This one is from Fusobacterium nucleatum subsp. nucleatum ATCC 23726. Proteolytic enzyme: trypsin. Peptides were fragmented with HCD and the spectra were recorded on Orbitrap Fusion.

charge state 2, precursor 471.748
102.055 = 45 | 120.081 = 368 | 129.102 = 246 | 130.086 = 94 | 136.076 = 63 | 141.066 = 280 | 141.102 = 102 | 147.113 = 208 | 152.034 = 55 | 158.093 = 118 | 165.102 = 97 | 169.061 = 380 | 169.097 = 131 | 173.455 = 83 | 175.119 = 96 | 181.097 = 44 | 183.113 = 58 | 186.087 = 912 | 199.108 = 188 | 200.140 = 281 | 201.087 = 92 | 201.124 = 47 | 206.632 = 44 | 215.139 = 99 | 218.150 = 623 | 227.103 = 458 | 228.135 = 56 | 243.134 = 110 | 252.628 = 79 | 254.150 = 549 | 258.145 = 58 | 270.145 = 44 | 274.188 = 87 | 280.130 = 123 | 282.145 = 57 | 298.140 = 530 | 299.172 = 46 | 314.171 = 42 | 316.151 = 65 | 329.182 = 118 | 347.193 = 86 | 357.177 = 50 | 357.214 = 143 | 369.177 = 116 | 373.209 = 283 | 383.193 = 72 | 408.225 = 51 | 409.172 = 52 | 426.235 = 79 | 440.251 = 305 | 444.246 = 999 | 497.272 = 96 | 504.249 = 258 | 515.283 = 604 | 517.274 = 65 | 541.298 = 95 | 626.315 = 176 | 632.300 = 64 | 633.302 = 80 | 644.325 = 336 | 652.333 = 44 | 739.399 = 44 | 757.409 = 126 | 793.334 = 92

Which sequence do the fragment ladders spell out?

The 2+ precursor at m/z 471.748 corresponds to a neutral mass of 941.481 Da.

Reading the y ions from the C-terminus, with water plus a proton (19.018) as the start:
y1 147.113: +128.095 = K
y2 218.150: +71.037 = A
y3 347.193: +129.043 = E
y4 444.246: +97.053 = P
y5 515.283: +71.037 = A
y6 644.325: +129.042 = E
y7 757.409: +113.084 = L/I
Gap between the last y ion and the whole peptide (MH+): 185.08 = a gap (could be A + N, or G + Q, in either order)

b ions, from the N-terminus, starting at a proton (1.007):
b2 186.087: +185.080 = a gap (could be A + N, or G + Q, in either order)
b3 299.172: +113.085 = L/I

These singly charged ions give only part of the sequence: <gap 185.080>LEAPEAK. L = Leu or Ile.

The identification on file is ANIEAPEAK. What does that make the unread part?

The gap of 185.080 is AN, calculated 185.080.
The peptide's calculated mass is 941.482 Da.

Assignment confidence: firm
Fragment matches: 102.06 [Imm-E], 129.10 [y1-H2O], 130.09 [y1-NH3], 141.10 [int(AP-CO)], 147.11 [y1], 158.09 [a2], 169.06 [b2-NH3], 169.10 [int(AP)], 186.09 [b2], 199.11 [int(PE-CO)], 200.14 [y2-H2O], 201.09 [int(EA)], 201.12 [y2-NH3], 215.14 [int(IE-CO)], 218.15 [y2], 227.10 [int(PE)], 228.14 [int(NI)], 243.13 [int(IE)], 258.15 [y5++], 280.13 [int(EAP-H2O)], 282.15 [b3-NH3], 298.14 [int(EAP)], 299.17 [b3], 314.17 [int(IEA)], 329.18 [y3-H2O], 347.19 [y3], 357.18 [int(NIE)], 369.18 [int(APEA)], 426.24 [y4-H2O], 444.25 [y4], 497.27 [y5-H2O], 515.28 [y5], 626.32 [y6-H2O], 644.33 [y6], 739.40 [y7-H2O], 757.41 [y7]